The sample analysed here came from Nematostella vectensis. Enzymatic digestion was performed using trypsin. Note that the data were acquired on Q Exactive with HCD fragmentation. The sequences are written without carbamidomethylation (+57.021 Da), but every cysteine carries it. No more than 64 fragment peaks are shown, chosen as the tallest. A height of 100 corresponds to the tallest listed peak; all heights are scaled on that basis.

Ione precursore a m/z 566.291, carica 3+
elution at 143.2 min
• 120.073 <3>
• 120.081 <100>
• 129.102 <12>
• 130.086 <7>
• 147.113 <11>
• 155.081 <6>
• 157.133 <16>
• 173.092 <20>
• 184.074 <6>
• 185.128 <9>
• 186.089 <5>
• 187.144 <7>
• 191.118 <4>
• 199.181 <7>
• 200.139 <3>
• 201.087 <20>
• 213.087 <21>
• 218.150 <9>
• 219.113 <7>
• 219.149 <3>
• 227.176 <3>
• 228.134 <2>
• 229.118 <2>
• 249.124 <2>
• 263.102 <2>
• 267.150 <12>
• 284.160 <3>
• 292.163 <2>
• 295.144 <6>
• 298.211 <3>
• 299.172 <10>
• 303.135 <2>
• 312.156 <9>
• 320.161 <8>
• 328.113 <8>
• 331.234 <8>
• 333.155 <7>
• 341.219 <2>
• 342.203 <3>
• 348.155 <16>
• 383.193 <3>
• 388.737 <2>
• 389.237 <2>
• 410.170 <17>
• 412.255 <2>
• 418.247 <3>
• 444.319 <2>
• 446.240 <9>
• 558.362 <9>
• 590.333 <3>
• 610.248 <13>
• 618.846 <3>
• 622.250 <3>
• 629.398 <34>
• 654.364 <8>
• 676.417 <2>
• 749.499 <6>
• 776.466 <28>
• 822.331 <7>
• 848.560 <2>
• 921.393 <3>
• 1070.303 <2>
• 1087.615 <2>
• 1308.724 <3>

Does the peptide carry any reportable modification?
Modifications to report: none.

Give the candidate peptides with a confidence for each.
AEFFDPDVFANLIAK
Assignment confidence: very strong, 99%
Other contenders: nothing close

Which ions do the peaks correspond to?
immonium F = 120.081, y1-H2O = 129.102, y1-NH3 = 130.086, y1 = 147.113, internal-IA-CO = 157.133, a2 = 173.092, internal-IA = 185.128, internal-AN = 186.089, internal-FA-CO = 191.118, internal-LI-CO = 199.181, y2-H2O = 200.139, b2 = 201.087, internal-DP = 213.087, y2 = 218.150, internal-FA = 219.113, internal-LI = 227.176, internal-NL = 228.134, internal-FD = 263.102, internal-FF-CO = 267.150, internal-FF = 295.144, internal-LIA = 298.211, internal-ANL = 299.172, internal-PDV = 312.156, a3 = 320.161, internal-DPD = 328.113, y3 = 331.234, internal-FAN = 333.155, internal-NLI = 341.219, b3 = 348.155, y7(2+) = 388.737, internal-FFD = 410.170, internal-ANLI = 412.255, y4 = 444.319, internal-FANL = 446.240, y5 = 558.362, b5 = 610.248, y6 = 629.398, y7 = 776.466, b7 = 822.331, b8 = 921.393, y10 = 1087.615

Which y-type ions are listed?
y1, y2, y3, y4, y5, y6, y7 and y10.

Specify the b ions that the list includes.
b2, b3, b5, b7 and b8.

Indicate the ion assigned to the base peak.
m/z 120.081, ion immonium F, the immonium ion of phenylalanine.